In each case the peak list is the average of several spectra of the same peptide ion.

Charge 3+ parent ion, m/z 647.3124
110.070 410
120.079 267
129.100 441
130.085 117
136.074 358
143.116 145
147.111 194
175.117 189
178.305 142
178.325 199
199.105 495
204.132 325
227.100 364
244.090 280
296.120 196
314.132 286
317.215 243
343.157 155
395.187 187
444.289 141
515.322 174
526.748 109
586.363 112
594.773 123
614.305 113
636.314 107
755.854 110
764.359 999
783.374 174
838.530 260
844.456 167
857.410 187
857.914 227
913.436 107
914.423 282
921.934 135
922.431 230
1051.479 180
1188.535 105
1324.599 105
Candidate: PESVPLEHHMFGMMLGK, confident, 99%
Modifications: none
Explained intensity: 71%
Bonds covered: 12 of 16
Protein match: Arginine--tRNA ligase (argS, P11875)
Protein's organism: Escherichia coli
Annotated peaks:
110.070 imm(H)
120.079 imm(F)
129.100 y1-H2O
130.085 y1-NH3
147.111 y1
199.105 a2
204.132 y2
227.100 b2
296.120 b3-H2O
314.132 b3
317.215 y3
395.187 b4-H2O
594.773 y10^2
614.305 internal PLEHH
636.314 y6
755.854 y13-NH3^2
764.359 y13^2
783.374 y7
857.410 y15^2
857.914 y15^2 M+1
914.423 y8
921.934 y16^2
922.431 y16^2 M+1
1051.479 y9
1188.535 y10

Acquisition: The biological source of the sample is Escherichia coli. The data were collected using HCD fragmentation.